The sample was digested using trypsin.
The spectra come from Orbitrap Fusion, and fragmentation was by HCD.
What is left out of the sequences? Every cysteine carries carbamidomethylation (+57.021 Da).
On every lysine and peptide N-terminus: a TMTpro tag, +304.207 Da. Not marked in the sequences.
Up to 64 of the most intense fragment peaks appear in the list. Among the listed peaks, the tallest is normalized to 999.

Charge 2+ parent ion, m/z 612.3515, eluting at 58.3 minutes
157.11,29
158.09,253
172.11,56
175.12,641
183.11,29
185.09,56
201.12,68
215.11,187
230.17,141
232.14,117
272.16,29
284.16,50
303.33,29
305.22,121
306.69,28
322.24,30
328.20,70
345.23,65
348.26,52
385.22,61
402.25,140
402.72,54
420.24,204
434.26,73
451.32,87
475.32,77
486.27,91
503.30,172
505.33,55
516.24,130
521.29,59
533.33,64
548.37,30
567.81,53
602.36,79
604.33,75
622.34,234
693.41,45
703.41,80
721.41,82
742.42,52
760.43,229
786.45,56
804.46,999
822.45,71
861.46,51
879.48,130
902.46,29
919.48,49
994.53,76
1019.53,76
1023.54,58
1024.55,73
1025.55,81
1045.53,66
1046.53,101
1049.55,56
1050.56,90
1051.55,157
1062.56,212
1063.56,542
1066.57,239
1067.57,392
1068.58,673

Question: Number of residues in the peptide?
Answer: Number of residues: 9.

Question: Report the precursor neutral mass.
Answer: 1222.688 Da, i.e. (m/z − 1.00728) × 2.

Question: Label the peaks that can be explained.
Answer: y1-H2O 157.11, y1-NH3 158.09, y1 175.12, internal-TV-H2O 183.11, internal-TV 201.12, y2-NH3 215.11, y2 232.14, internal-TGL 272.16, intact tag 305.22, y3-NH3 328.20, y3 345.23, y4-NH3 385.22, y4 402.25, b1 420.24, y5-NH3 486.27, y5 503.30, b2 521.29, y6 602.36, b3-H2O 604.33, b3 622.34, a4 693.41, y7 703.41, b4 721.41, y8-H2O 786.45, y8 804.46, b5 822.45, b6-H2O 861.46, b6 879.48

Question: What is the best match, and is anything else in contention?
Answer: DTTVTGLGR
Chance of being right: 99%
Could also be: none close

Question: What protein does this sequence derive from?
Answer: Trifunctional enzyme subunit alpha, mitochondrial (Hadha, Q64428), residues 391 to 399.

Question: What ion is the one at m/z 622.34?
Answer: m/z 622.34, ion b3, the first 3 residues (DTT), charge 1+.